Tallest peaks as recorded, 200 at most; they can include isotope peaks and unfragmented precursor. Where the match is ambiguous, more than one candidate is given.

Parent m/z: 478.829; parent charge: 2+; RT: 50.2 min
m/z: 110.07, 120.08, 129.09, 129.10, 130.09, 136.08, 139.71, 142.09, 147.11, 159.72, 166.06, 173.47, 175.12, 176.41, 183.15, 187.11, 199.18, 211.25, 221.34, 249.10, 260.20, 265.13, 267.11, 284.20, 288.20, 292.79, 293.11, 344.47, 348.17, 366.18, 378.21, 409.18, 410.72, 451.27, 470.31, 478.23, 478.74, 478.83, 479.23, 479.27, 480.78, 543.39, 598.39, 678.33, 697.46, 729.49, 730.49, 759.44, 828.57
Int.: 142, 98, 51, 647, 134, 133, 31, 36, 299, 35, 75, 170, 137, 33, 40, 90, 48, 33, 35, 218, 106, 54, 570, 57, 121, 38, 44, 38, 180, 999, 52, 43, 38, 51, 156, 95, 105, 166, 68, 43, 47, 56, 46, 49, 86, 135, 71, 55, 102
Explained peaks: y1+ 147.11; y2+ 260.20; y5+ 543.39; y6+ 729.49; y7+ 828.57; b5+ 598.39; b6+ 697.46; y1-H2O+ 129.10; y1-NH3+ 130.09; prec-NH3++ 470.31; prec++ 478.83; y6+ 13C 730.49
Likeliest peptide: KVK(+58.01)LAVLK
Match confidence: 75%
Precursor neutral mass: 955.643 Da

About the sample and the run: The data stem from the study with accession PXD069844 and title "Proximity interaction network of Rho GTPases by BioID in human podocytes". The sample was taken from Homo sapiens. For digestion, trypsin was used. What were the spectra measured on? Orbitrap Fusion.